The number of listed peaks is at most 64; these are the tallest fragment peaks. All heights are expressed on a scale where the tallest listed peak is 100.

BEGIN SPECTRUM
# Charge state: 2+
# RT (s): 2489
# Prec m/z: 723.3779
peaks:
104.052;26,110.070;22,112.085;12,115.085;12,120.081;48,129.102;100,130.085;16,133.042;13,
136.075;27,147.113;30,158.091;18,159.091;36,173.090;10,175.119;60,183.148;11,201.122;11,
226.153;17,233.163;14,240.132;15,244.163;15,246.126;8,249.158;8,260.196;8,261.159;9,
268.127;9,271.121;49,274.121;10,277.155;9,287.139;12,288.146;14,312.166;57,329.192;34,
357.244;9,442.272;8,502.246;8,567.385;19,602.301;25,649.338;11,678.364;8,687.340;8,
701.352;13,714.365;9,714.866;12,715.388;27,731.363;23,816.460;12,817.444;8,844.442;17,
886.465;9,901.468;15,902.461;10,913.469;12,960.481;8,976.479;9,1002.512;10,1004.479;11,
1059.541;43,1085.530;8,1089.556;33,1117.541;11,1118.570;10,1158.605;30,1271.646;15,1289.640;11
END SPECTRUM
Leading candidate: MRVGTWIC[Carbamidomethyl]LPGR 0.99
Chemical formula: C63H104N20O15S2
Calculated mass: 1444.7431 Da
Precursor error: -1.3 ppm
Intensity explained: 50%
Neutral mass: 1444.741 Da
Peak annotations:
- 104.052: immonium M
- 112.085: immonium R-NH3
- 133.042: immonium C(cam)
- 158.091: y1-NH3
- 159.091: immonium W
- 175.119: y1
- 246.126: internal IC[Carbamidomethyl]-CO
- 271.121: b2-NH3
- 274.121: internal IC[Carbamidomethyl]
- 288.146: b2
- 312.166: y3-NH3
- 329.192: y3
- 442.272: y4
- 602.301: y5
- 649.338: y11-NH3^2+
- 714.365: prec-H2O^2+
- 714.866: prec-NH3^2+
- 715.388: y6
- 731.363: b6
- 844.442: b7
- 901.468: y7
- 976.479: a8
- 1002.512: y8
- 1004.479: b8
- 1059.541: y9
- 1158.605: y10
- 1271.646: b11

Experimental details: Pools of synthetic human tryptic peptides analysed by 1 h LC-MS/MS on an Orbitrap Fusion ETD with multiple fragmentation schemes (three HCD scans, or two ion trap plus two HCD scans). Sample conditions: run type: standard. Tandem mass spectra were obtained by HCD. The sample consists of synthetic peptides.